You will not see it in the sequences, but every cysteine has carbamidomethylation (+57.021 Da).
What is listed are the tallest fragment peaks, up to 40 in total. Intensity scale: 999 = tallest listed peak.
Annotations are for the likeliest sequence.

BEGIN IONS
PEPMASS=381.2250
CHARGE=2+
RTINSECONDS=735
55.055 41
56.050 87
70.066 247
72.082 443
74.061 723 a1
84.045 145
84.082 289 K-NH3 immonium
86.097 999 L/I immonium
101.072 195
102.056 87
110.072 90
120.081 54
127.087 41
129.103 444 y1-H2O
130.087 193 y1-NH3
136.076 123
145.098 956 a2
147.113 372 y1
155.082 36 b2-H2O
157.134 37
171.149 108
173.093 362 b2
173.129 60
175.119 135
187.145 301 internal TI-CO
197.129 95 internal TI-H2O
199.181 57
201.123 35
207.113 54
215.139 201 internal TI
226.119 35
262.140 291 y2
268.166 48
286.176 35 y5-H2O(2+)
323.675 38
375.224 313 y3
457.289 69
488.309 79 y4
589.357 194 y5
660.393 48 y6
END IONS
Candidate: TATILDK
Chance of being right: 99%
Other contenders: none close
PTMs: none
Monoisotopic mass: 760.4331 Da
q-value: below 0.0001
Order not shown by the fragments: none

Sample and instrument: Species sampled: Mus musculus. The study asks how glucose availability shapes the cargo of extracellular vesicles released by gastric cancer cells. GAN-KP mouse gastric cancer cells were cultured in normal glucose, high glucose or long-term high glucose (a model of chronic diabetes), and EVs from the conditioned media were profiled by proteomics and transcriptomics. Digested with trypsin. Note that the instrument was Q Exactive.